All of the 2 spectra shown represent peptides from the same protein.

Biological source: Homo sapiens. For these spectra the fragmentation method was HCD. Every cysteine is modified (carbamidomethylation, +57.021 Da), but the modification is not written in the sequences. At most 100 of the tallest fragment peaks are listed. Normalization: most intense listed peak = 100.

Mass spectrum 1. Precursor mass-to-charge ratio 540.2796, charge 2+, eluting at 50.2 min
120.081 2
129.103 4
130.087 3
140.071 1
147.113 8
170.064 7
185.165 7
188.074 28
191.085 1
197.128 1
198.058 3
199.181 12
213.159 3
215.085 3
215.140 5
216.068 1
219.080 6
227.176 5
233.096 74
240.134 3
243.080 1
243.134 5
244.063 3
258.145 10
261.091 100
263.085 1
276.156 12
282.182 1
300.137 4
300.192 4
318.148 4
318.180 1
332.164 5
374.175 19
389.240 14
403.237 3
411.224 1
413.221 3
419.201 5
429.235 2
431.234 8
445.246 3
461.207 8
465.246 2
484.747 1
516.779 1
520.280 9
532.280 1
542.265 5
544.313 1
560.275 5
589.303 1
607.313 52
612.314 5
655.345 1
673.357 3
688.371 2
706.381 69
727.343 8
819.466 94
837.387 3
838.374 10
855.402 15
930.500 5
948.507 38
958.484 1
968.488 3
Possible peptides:
1. MEIVSMLEK (prob. 0.99)
Annotation:
  129.103 y1-18
  130.087 y1-17
  147.113 y1
  185.165 int. IV-28
  191.085 int. SM-28
  213.159 int. IV
  215.140 int. EI-28
  219.080 int. SM
  233.096 a2
  243.080 b2-18
  243.134 int. EI
  258.145 y2-18
  261.091 b2
  276.156 y2
  282.182 int. IVS-18
  300.137 int. VSM-18
  300.192 int. IVS
  318.148 int. VSM
  332.164 int. SML
  374.175 b3
  389.240 y3
  429.235 int. EIVS
  431.234 int. IVSM
  461.207 int. SMLE
  520.280 y4
  532.280 a5
  542.265 b5-18
  560.275 b5
  589.303 y5-18
  607.313 y5
  688.371 y6-18
  706.381 y6
  819.466 y7
  930.500 y8-18
  948.507 y8

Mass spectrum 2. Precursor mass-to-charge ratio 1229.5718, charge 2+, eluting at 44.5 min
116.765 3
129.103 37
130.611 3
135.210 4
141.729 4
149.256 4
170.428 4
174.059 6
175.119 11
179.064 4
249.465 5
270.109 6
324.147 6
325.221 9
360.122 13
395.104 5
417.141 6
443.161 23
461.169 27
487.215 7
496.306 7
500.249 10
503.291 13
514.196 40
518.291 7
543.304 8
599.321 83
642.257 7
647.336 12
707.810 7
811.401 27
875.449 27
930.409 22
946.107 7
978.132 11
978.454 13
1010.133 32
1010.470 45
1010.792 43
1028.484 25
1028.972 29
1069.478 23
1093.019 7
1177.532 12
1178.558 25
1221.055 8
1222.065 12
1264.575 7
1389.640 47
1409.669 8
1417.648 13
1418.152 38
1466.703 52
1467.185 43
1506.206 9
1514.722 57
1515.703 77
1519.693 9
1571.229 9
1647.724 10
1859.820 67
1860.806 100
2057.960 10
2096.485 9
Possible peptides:
1. [-17.0265]-QYKPVPDEEPNSTDVEETLER (prob. 0.99)
Annotation:
  175.119 y1
  325.221 int. KPV
  500.249 b4
  518.291 y4
  599.321 b5
  647.336 y5
  811.401 b7
  875.449 y7
  930.409 y16^2+
  1028.484 y18^2+
  1069.478 b9
  1178.558 y10
  1221.055 p-17^2+
  1389.640 y12
  1647.724 y14
  1859.820 y16

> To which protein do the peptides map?
Tropomodulin-1 (TMOD1, P28289).

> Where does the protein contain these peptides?
QYKPVPDEEPNSTDVEETLER (169-189), MEIVSMLEK (300-308).

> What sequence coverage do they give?
30 of 359 residues; coverage 8%.